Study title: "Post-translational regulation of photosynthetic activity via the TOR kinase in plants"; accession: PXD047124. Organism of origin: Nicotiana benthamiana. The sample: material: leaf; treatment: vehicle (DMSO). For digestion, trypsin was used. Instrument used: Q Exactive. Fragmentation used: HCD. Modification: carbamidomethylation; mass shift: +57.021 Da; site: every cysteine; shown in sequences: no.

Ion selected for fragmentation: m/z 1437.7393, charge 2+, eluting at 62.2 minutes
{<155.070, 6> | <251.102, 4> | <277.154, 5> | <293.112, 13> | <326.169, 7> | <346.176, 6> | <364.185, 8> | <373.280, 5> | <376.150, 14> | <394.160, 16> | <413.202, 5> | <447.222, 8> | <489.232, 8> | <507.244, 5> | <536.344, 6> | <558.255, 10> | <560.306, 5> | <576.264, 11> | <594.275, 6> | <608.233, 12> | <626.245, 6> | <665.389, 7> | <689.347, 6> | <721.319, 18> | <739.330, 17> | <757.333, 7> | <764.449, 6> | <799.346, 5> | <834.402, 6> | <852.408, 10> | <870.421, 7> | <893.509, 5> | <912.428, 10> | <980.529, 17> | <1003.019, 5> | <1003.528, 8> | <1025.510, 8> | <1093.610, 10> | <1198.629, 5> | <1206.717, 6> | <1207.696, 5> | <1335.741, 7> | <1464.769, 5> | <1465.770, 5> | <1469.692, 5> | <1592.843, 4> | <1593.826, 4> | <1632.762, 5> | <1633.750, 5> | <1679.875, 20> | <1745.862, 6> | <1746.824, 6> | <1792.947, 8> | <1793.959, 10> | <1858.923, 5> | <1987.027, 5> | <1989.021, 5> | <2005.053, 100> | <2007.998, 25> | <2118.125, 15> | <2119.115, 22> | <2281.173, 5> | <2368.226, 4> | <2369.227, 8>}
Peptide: YETLSYLPDLSQEQ(+0.98)LLSEVEYLLK
Confidence: 0.85
Chemical formula: C132H204N26O45
Matched intensity: 72%
Precursor neutral mass: 2873.464 Da
Ion assignments: 251.102 = internal SY; 277.154 = internal YL; 293.112 = b2; 326.169 = internal LPD; 346.176 = internal LSY-H2O; 364.185 = internal LSY; 373.280 = y3; 376.150 = b3-H2O; 394.160 = b3; 413.202 = internal PDLS; 489.232 = b4-H2O; 507.244 = b4; 536.344 = y4; 576.264 = b5-H2O; 594.275 = b5; 665.389 = y5; 739.330 = b6-H2O; 757.333 = b6; 764.449 = y6; 852.408 = b7-H2O; 870.421 = b7; 893.509 = y7; 980.529 = y8; 1003.019 = y17 2+; 1003.528 = y17 2+ M+1; 1093.610 = y9; 1206.717 = y10; 1335.741 = y11; 1464.769 = y12; 1465.770 = y12 M+1; 1592.843 = y13; 1679.875 = y14; 1792.947 = y15; 1793.959 = y15 M+1; 1987.027 = y17-H2O; 2005.053 = y17; 2118.125 = y18; 2119.115 = y18 M+1; 2281.173 = y19; 2368.226 = y20; 2369.227 = y20 M+1